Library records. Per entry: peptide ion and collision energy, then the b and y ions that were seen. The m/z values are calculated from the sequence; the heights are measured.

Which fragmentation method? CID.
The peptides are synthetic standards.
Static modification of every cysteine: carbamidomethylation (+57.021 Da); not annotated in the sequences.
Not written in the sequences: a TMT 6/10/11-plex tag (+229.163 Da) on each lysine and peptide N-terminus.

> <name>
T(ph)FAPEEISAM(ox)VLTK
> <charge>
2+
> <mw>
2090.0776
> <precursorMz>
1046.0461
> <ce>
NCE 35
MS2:
    376.276|15 [y1]
    411.184|17 [b1]
    477.323|17 [y2]
    558.253|11 [b2]
    590.407|17 [y3]
    618.857|1 [y9^2+]
    629.290|79 [b3]
    689.476|10 [y4]
    726.343|2 [b4]
    731.905|5 [y11^2+]
    767.423|2 [y12^2+]
    836.511|7 [y5]
    840.958|4 [y13^2+]
    855.385|12 [b5]
    907.548|9 [y6]
    984.428|19 [b6]
    994.580|27 [y7]
    1097.512|19 [b7]
    1107.665|18 [y8]
    1184.544|1 [b8]
    1236.707|12 [y9]
    1255.581|4 [b9]
    1365.750|2 [y10]
    1402.616|4 [b10]
    1462.802|100 [y11]
    1501.685|5 [b11]
    1533.840|20 [y12]
    1614.769|4 [b12]
    1680.908|27 [y13]
    1715.816|1 [b13]

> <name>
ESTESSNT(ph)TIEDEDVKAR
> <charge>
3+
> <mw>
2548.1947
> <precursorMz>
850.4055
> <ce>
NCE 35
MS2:
    351.745|3 [y4^2+]
    409.258|1 [y5^2+]
    473.780|3 [y6^2+]
    531.293|2 [y7^2+]
    595.814|2 [y8^2+]
    652.356|1 [y9^2+]
    676.335|1 [b4]
    702.482|5 [y4]
    817.509|100 [y5]
    1052.486|1 [y16^2+]
    1188.049|1 [b17^2+]